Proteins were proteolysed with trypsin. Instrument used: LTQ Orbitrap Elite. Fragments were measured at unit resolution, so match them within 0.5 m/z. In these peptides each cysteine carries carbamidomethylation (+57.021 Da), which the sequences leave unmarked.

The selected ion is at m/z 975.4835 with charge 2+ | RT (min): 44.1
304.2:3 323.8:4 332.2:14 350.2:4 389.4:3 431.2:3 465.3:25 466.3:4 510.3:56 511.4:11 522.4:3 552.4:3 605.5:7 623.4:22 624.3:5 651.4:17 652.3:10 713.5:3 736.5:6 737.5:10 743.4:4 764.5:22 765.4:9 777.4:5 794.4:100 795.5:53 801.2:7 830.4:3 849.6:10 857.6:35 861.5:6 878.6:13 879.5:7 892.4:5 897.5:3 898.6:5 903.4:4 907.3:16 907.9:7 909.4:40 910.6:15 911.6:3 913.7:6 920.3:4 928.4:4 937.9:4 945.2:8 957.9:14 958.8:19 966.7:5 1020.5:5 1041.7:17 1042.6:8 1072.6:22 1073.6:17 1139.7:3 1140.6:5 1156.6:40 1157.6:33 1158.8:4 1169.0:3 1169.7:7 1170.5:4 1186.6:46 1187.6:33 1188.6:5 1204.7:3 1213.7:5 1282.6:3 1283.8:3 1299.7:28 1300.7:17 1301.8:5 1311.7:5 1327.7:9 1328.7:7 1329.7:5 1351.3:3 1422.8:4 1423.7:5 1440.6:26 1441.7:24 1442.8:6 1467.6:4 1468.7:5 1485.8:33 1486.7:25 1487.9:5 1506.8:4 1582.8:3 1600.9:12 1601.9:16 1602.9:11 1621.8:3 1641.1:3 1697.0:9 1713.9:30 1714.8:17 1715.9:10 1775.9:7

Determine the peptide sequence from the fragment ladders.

Charge 2+ and m/z 975.4835 put the neutral mass of the precursor at 1948.952 Da.

Stepping through the y ions from the C-terminus, beginning from water plus a proton (19.018):
y(n) 510.3: +491.3 = a gap, left open
y(n) 623.4: +113.1 = L/I
y(n) 737.5: +114.1 = N
y(n) 794.4: +56.9 = G
y(n) 909.4: +115.0 = D
y(n) 1072.6: +163.2 = Y
y(n) 1186.6: +114.0 = N
y(n) 1299.7: +113.1 = L/I
y(n) 1485.8: +186.1 = W
y(n) 1600.9: +115.1 = D
y(n) 1713.9: +113.0 = L/I
From the last y ion to the whole peptide (MH+): 236.1 = a gap, perhaps H + V

b ladder from the N-terminus, baseline proton = 1.007:
b(n) 350.2: +349.2 = a gap, perhaps W + Y
b(n) 465.3: +115.1 = D
b(n) 651.4: +186.1 = W
b(n) 764.5: +113.1 = L/I
b(n) 878.6: +114.1 = N
b(n) 1041.7: +163.1 = Y
b(n) 1156.6: +114.9 = D
b(n) 1213.7: +57.1 = G
b(n) 1327.7: +114.0 = N
b(n) 1440.6: +112.9 = L/I
b(n) 1775.9: +335.3 = a gap, left open
From the last b ion to the whole peptide (MH+ - H2O): 156.0 = R

The steps fix [gap 236.1]LDWLNYDGNL[gap 335.3]R, where a mass stands for residues that they leave open. L = Leu or Ile.

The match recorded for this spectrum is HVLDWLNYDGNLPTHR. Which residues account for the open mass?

Gap 236.1 -> HV (236.127)
Gap 335.3 -> PTH (335.159)
Its calculated mass is 1948.954 Da, and the precursor gives 1948.952.

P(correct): 0.99
Fragment annotation: 332.2 (b(3)-H2O); 350.2 (b(3)); 465.3 (b(4)); 466.3 (b(4) isotope); 510.3 (y(4)); 511.4 (y(4) isotope); 623.4 (y(5)); 624.3 (y(5) isotope); 651.4 (b(5)); 736.5 (a(6)); 737.5 (y(6)); 743.4 (y(12)++); 764.5 (b(6)); 765.4 (b(6) isotope); 777.4 (y(7)-NH3); 794.4 (y(7)); 795.5 (y(7) isotope); 857.6 (y(14)++); 861.5 (b(7)-NH3); 878.6 (b(7)); 879.5 (b(7) isotope); 892.4 (y(8)-NH3); 907.3 (y(15)++); 909.4 (y(8)); 910.6 (y(8) isotope); 1041.7 (b(8)); 1042.6 (b(8) isotope); 1072.6 (y(9)); 1073.6 (y(9) isotope); 1156.6 (b(9)); 1157.6 (b(9) isotope); 1186.6 (y(10)); 1187.6 (y(10) isotope); 1213.7 (b(10)); 1282.6 (y(11)-NH3); 1299.7 (y(11)); 1300.7 (y(11) isotope); 1327.7 (b(11)); 1328.7 (b(11) isotope); 1422.8 (b(12)-H2O); 1423.7 (b(12)-NH3); 1440.6 (b(12)); 1441.7 (b(12) isotope); 1468.7 (y(12)-NH3); 1485.8 (y(12)); 1486.7 (y(12) isotope); 1582.8 (y(13)-H2O); 1600.9 (y(13)); 1601.9 (y(13) isotope); 1621.8 (b(14)-NH3); 1713.9 (y(14)); 1714.8 (y(14) isotope); 1775.9 (b(15))